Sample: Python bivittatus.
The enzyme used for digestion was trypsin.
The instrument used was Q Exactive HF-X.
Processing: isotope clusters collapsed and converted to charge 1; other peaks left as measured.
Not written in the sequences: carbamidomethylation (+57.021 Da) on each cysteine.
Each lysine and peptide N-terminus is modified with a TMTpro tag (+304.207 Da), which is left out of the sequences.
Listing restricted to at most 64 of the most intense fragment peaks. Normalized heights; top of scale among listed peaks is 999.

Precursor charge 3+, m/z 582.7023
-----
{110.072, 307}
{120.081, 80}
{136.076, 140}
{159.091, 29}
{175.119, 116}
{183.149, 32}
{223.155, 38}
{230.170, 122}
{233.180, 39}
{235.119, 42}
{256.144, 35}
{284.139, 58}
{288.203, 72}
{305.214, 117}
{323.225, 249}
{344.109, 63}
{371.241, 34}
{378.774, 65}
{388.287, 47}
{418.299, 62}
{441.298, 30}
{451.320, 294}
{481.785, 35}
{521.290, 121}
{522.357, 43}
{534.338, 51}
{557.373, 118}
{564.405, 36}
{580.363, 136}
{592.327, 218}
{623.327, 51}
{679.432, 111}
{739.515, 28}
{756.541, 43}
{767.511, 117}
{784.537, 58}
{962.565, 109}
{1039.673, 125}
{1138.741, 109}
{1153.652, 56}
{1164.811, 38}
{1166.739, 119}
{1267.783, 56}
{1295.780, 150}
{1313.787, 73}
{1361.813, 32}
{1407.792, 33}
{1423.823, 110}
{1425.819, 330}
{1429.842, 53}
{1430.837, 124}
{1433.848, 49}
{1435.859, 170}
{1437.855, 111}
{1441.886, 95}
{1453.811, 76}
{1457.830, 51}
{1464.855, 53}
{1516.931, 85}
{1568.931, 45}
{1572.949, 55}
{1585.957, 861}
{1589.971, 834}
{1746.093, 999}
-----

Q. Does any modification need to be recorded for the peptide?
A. No modification to report.

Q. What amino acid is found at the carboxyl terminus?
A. Lysine, written K.

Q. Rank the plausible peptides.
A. LRPIPWVEK
Posterior probability: 0.99

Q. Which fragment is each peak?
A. 1746.093 is precursor, 451.320 is y1, 1295.780 is b8, 580.363 is y2, 1166.739 is b7, 557.373 is b2-NH3, 767.511 is b4-NH3, 305.214 is cleaved tag, 679.432 is y3, 962.565 is y5, 1138.741 is a7, 418.299 is b1, 784.537 is b4, 1267.783 is a8, 534.338 is b6++, 756.541 is a4, 481.785 is y5++, 441.298 is b5++, 159.091 is imm W

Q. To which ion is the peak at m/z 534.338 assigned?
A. The peak at m/z 534.338 is assigned to b6++, which represents the first 6 residues (LRPIPW), charge 2+.